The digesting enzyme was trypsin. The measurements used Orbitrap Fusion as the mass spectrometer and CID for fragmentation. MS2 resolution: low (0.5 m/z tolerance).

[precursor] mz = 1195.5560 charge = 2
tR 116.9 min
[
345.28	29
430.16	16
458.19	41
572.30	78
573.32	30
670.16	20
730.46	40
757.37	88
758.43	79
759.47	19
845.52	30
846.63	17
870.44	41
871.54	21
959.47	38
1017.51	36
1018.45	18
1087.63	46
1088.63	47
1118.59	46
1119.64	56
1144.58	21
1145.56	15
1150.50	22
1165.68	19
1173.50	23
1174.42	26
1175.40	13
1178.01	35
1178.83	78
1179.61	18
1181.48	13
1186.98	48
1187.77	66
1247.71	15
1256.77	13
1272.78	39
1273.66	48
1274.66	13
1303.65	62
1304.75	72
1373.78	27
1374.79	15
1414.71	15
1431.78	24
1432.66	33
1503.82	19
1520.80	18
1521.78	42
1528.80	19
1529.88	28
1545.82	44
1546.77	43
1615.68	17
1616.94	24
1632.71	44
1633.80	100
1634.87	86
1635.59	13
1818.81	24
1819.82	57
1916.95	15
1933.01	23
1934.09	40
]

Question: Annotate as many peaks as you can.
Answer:
670.16 → y5
757.37 → y6
870.44 → y7
1017.51 → y8
1118.59 → y9
1303.65 → y11
1431.78 → y12
1545.82 → y13
1632.71 → y14
1818.81 → y15
1933.01 → y16
345.28 → b1
572.30 → b3
845.52 → b5
959.47 → b6
1087.63 → b7
1144.58 → b8
1272.78 → b9
1373.78 → b10
1520.80 → b11
1633.80 → b12
1414.71 → y12-NH3
1528.80 → y13-NH3
1503.82 → b11-NH3
1616.94 → b12-NH3
730.46 → a4
1186.98 → p-H2O++
573.32 → b3 13C
846.63 → b5 13C
871.54 → y7 13C
1018.45 → y8 13C
1145.56 → b8 13C
1374.79 → b10 13C
1546.77 → y13 13C
1634.87 → b12 13C

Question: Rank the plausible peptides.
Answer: [TMT6plex]-DINWSNQGQTFLSC[Carbamidomethyl]GYDR
Certainty: 99%

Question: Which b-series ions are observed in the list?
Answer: b1, b3, b5, b6, b7, b8, b9, b10, b11 and b12.

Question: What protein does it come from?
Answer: Pre-mRNA-processing factor 17 (PAPYR_11508, A0ABQ8U971), residues 426 to 443.